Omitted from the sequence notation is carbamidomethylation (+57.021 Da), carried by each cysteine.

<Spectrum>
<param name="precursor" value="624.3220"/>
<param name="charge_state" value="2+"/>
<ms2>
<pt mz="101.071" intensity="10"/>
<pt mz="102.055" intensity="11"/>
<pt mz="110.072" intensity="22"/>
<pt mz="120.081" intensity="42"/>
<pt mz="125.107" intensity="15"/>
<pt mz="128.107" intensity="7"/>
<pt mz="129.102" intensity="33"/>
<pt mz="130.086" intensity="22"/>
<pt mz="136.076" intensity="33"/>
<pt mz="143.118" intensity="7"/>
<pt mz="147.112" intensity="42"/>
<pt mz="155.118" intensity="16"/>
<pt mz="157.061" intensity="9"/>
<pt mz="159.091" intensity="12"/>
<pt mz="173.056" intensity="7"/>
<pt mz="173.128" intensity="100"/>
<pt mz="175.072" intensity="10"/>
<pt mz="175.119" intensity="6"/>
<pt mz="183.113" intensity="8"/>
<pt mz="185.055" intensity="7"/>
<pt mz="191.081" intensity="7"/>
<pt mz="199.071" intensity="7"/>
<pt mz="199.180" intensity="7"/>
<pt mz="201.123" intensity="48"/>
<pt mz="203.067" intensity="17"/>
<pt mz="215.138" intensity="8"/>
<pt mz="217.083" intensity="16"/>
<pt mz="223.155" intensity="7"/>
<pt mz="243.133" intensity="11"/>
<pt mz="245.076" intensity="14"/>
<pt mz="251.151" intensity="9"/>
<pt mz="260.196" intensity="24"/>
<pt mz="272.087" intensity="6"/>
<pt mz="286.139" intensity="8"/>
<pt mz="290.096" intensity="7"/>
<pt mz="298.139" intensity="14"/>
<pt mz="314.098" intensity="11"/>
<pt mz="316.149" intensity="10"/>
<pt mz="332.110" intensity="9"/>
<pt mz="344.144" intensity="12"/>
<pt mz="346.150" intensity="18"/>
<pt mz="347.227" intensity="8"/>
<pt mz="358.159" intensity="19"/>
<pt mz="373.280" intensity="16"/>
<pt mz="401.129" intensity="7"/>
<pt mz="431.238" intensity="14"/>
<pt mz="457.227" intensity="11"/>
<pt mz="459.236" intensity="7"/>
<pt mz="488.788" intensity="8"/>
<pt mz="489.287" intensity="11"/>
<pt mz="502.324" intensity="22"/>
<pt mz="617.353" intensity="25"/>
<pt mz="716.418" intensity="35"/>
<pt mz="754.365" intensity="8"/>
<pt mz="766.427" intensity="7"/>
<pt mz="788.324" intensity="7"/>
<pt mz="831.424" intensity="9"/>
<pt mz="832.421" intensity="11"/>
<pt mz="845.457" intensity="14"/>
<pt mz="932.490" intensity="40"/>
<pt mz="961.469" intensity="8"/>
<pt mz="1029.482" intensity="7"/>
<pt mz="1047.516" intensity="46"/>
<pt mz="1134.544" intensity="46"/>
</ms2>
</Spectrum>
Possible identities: {"LSDSEVDELLK": "very high, 99%"}
Modified residues: none | Share of listed intensity explained: 67% | Source protein: Mlc1 protein (DASC09_010830, A0AAV5QG77) | Protein positions: 110-120 | Neutral mass: 1246.629 Da | Stretches of unproven order: none
Matched peaks: immonium E (102.055), y1-18 (129.102), y1-17 (130.086), y1 (147.112), a2 (173.128), int(SD-28) (175.072), b2-18 (183.113), int(SD-18) (185.055), int(SE-18) (199.071), b2 (201.123), int(SD) (203.067), int(EL-28) (215.138), int(SE) (217.083), int(EL) (243.133), int(DE) (245.076), y2 (260.196), int(SDS-18) (272.087), int(SDS) (290.096), b3-18 (298.139), int(DSE-18) (314.098), b3 (316.149), int(DSE) (332.110), int(EVD) (344.144), int(DEL) (358.159), y3 (373.280), int(VDEL) (457.227), y4 (502.324), y5 (617.353), y6 (716.418), y7 (845.457), y8 (932.490), y9 (1047.516), y10 (1134.544)

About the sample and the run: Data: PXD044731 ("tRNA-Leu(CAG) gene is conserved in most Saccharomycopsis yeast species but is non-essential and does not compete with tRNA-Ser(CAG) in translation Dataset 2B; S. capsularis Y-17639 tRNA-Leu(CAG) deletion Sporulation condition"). Sample organism: Saccharomycopsis capsularis. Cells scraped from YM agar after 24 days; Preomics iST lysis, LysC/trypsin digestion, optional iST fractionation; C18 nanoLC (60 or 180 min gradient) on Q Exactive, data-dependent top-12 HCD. Proteolysis was carried out with trypsin. The spectra were recorded on Q Exactive. Multiply charged fragments may be listed at their singly charged m/z, since the data were charge-deconvoluted.